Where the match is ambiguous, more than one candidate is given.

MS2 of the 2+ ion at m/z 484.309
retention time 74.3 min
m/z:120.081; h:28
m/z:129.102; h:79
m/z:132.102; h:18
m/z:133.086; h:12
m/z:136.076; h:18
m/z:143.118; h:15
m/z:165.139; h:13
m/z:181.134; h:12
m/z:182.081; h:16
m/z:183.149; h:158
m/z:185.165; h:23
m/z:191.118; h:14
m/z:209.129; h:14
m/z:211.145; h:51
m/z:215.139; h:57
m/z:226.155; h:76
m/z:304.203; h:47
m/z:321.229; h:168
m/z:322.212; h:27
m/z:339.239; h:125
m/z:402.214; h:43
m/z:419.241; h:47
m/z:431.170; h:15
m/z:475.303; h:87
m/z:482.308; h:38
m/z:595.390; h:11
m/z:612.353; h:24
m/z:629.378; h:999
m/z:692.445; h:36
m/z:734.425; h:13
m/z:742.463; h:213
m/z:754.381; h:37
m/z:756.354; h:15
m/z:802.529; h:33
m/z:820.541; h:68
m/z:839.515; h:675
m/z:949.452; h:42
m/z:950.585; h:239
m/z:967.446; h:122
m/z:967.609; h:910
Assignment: KPIPLPRF (99%)
Explained intensity: 79% | Cleavages seen: 5 of 7 | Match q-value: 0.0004 | Protein's organism: Homo sapiens | Stretches of unproven order: P4-L5, P6-R7
Annotated peaks:
m/z:120.081; h:28; assignment:imm F
m/z:129.102; h:79; assignment:n/a
m/z:132.102; h:18; assignment:n/a
m/z:133.086; h:12; assignment:n/a
m/z:136.076; h:18; assignment:n/a
m/z:143.118; h:15; assignment:n/a
m/z:165.139; h:13; assignment:n/a
m/z:181.134; h:12; assignment:n/a
m/z:182.081; h:16; assignment:n/a
m/z:183.149; h:158; assignment:int PI-28
m/z:185.165; h:23; assignment:n/a
m/z:191.118; h:14; assignment:n/a
m/z:209.129; h:14; assignment:b2-17
m/z:211.145; h:51; assignment:int PI
m/z:215.139; h:57; assignment:n/a
m/z:226.155; h:76; assignment:b2
m/z:304.203; h:47; assignment:n/a
m/z:321.229; h:168; assignment:b3-18
m/z:322.212; h:27; assignment:b3-17
m/z:339.239; h:125; assignment:b3
m/z:402.214; h:43; assignment:y3-17
m/z:419.241; h:47; assignment:y3
m/z:431.170; h:15; assignment:n/a
m/z:475.303; h:87; assignment:p-18^2
m/z:482.308; h:38; assignment:n/a
m/z:595.390; h:11; assignment:n/a
m/z:612.353; h:24; assignment:y5-17
m/z:629.378; h:999; assignment:y5
m/z:692.445; h:36; assignment:n/a
m/z:734.425; h:13; assignment:n/a
m/z:742.463; h:213; assignment:y6
m/z:754.381; h:37; assignment:n/a
m/z:756.354; h:15; assignment:n/a
m/z:802.529; h:33; assignment:b7
m/z:820.541; h:68; assignment:n/a
m/z:839.515; h:675; assignment:y7
m/z:949.452; h:42; assignment:n/a
m/z:950.585; h:239; assignment:n/a
m/z:967.446; h:122; assignment:n/a
m/z:967.609; h:910; assignment:p

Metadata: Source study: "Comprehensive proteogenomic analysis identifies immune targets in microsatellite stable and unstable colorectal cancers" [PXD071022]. Source species: Homo sapiens. The sample: material: primary tumor tissue (colon); clinical group: mucinous adenocarcinoma; extract: HLA class I peptides (W6/32 immunoprecipitation). No protease was used to prepare these peptides. Recorded on Orbitrap Ascend.